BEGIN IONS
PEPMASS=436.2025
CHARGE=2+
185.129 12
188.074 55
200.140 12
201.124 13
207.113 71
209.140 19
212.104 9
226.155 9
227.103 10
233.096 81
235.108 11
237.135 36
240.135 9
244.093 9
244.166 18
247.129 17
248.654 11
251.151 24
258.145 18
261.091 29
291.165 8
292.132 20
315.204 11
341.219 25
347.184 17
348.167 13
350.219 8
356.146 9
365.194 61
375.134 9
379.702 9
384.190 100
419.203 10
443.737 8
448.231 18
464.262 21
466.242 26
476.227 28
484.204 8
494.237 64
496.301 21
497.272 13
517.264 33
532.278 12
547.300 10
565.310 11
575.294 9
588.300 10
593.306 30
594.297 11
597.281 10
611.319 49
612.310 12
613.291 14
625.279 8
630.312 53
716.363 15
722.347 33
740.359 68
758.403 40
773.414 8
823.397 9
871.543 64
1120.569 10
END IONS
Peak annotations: 233.10 (a2); 240.14 (y4-H2O^2); 247.13 (y2); 261.09 (b2); 350.22 (int. LHV); 365.19 (int. NLH); 375.13 (b3); 384.19 (y3); 464.26 (int. NLHV); 494.24 (int. ENLH); 497.27 (y4); 593.31 (y5-H2O); 597.28 (a5); 611.32 (y5); 625.28 (b5); 722.35 (y6-H2O); 740.36 (y6)
Candidates, best first:
  MENLHVE, 0.99
Modifications: none | Calculated monoisotopic mass: 870.3906 Da | Mass error: -0.1 ppm | Matched intensity: 41% | Bond coverage: 5 of 6 | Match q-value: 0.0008 | Protein: Protein PSP2 (PSP2, P50109) | Protein positions: 260-266 | Protein's organism: Saccharomyces cerevisiae | Precursor neutral mass: 870.390 Da | Peptide ends: one end was not made by the enzyme | Stretches of unproven order: V6-E7

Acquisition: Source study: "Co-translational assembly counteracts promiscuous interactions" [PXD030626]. This one is from Saccharomyces cerevisiae. Experimental condition: material: affinity pull-down eluate. Proteins were cut into peptides with trypsin. Spectra from Orbitrap Fusion Lumos. Note that fragments of known charge are reported as if singly charged.